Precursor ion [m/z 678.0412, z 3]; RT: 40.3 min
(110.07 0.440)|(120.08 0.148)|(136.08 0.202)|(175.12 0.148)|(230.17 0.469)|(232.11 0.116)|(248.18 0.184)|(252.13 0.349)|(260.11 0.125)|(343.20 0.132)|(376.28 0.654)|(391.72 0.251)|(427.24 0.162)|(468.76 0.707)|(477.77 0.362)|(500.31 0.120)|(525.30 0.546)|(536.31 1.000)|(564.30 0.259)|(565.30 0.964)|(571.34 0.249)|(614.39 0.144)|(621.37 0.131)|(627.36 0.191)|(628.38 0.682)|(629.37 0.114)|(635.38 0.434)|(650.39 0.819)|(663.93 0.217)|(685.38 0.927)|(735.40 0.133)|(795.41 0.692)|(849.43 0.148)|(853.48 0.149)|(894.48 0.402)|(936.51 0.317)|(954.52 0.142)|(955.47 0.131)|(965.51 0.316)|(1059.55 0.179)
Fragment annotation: 376.28 [y1 +K[+229.1629]]; 536.31 [y2 +C[+57.0215]]; 635.38 [y3 +V]; 795.41 [y4 +C[+57.0215]]; 894.48 [y5 +V]; 965.51 [y6 +A]; 571.34 [b5]; 685.38 [b7 +GG]; 954.52 [b10 +PAT]; 936.51 [b10-H2O]; 230.17 [whole tag]
Rank 1: [+229.1629]-AGAAAGGPATLAVC[+57.0215]VC[+57.0215]K[+229.1629], 99%
Precursor error: +0.3 ppm
Share of listed intensity explained: 40%
Source protein: Insulin-like growth factor binding protein 7 (Igfbp7, F1M9B2)
Position in protein: 189-205

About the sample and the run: Source species: Rattus norvegicus. Sample conditions: material: adenohypophysis; multiplexed conditions: negative control and GnRH (gonadorelin) treated. Enzyme: trypsin. Setup: Q Exactive HF, HCD.